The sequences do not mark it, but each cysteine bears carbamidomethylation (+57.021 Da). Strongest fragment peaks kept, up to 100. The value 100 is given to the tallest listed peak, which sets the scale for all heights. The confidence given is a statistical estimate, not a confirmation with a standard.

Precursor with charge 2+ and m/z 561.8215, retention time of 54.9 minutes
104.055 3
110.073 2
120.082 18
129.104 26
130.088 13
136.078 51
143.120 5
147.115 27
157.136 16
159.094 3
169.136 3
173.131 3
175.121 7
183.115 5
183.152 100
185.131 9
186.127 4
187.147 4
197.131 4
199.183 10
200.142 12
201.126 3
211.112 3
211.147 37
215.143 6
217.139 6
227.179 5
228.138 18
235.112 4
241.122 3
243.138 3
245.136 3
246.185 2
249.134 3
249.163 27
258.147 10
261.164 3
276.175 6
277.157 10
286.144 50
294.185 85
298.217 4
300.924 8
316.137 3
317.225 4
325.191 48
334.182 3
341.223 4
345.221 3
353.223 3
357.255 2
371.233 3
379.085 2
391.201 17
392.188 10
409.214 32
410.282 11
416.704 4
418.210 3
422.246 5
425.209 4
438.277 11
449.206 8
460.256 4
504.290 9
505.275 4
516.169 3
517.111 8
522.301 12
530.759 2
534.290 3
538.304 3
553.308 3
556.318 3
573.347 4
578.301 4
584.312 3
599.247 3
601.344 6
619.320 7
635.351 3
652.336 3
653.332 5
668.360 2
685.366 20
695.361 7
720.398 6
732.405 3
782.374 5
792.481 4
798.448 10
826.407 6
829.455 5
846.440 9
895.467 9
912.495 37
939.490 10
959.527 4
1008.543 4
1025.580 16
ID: PLNIYLN[Deamidated]FK
Probability correct: 99%
Lower-ranked matches: none
Formula: C55H83N11O14
Monoisotopic mass: 1121.6121 Da
Mass error: +14.6 ppm
Share of listed intensity explained: 64%
Backbone bonds with an ion: 8 of 8
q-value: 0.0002
Order not fixed by the main ion series: none
Assigned peaks: 120.08 = immonium F, 129.10 = y_1-H2O+, 130.09 = y_1-NH3+, 136.08 = immonium Y, 147.12 = y_1+, 183.15 = a_2+, 200.14 = internal LN-CO, 211.15 = b_2+, 228.14 = internal LN, 276.18 = y_2-H2O+, 277.16 = y_2-NH3+, 294.19 = y_2+, 325.19 = b_3+, 341.22 = internal LNI, 391.20 = y_3-H2O+, 392.19 = y_3-NH3+, 409.21 = y_3+, 410.28 = a_4+, 438.28 = b_4+, 504.29 = y_4-H2O+, 505.28 = y_4-NH3+, 522.30 = y_4+, 553.31 = parent-NH3++, 573.35 = a_5+, 584.31 = b_5-NH3+, 601.34 = b_5+, 685.37 = y_5+, 798.45 = y_6+, 829.46 = b_7+, 895.47 = y_7-NH3+, 912.50 = y_7+, 1025.58 = y_8+

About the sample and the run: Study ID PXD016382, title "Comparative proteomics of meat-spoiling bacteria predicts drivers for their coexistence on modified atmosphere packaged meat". Conditions of this sample: material: bacterial cells; medium: meat simulation medium; time: exponential growth phase. Protease: trypsin. For these measurements the instrument was Q Exactive HF-X and fragmentation was done by HCD.